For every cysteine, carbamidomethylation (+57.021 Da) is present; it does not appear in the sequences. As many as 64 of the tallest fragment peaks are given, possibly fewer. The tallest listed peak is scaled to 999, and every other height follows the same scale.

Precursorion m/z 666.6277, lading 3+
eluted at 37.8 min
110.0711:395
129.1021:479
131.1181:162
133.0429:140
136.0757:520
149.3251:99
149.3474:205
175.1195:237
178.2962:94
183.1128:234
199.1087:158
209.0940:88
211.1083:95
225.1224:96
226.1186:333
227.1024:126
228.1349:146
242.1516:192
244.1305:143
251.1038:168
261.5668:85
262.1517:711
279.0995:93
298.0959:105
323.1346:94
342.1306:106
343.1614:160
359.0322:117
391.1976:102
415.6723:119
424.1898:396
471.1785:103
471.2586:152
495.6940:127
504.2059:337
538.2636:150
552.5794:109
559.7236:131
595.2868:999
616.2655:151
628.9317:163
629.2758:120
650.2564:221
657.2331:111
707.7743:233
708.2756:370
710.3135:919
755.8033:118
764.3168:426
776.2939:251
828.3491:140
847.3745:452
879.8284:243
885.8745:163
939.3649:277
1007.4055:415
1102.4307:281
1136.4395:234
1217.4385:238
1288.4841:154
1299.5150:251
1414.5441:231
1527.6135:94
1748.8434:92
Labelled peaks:
110.0711 → imm. H
133.0429 → imm. C(cam)
136.0757 → imm. Y
175.1195 → y(1)
211.1083 → b(2)-17
228.1349 → b(2)
244.1305 → int. DK
251.1038 → int. DY-28
262.1517 → y(2)
279.0995 → int. DY
298.0959 → int. CH
343.1614 → b(3)
391.1976 → y(3)
415.6723 → y(7)-17^2
424.1898 → y(7)^2
471.2586 → b(4)
495.6940 → y(8)-17^2
504.2059 → y(8)^2
538.2636 → y(4)
552.5794 → y(13)^3
559.7236 → y(9)-18^2
595.2868 → y(5)
628.9317 → y(15)^3
650.2564 → y(10)^2
707.7743 → y(11)^2
708.2756 → y(11)^2 M+1
710.3135 → y(6)
755.8033 → y(12)-17^2
764.3168 → y(12)^2
847.3745 → y(7)
885.8745 → y(14)^2
1007.4055 → y(8)
1136.4395 → y(9)
1299.5150 → y(10)
1414.5441 → y(11)
1527.6135 → y(12)
Peptide candidates:
1. LNDKLDYECHDGFESR	99%
Mods: only the fixed ones | Elemental formula: C84H124N24O31S | Error: +1.4 ppm | Share of listed intensity explained: 67% | Bond coverage: 15 of 15 | Taxon: Zalophus californianus | Observed mass: 1996.861 Da

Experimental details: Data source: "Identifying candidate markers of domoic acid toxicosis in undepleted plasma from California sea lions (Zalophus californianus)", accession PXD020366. The sample derives from Zalophus californianus. Experimental condition: material: plasma, undepleted. The proteins underwent trypsin digestion. Spectrometer: Orbitrap Fusion Lumos.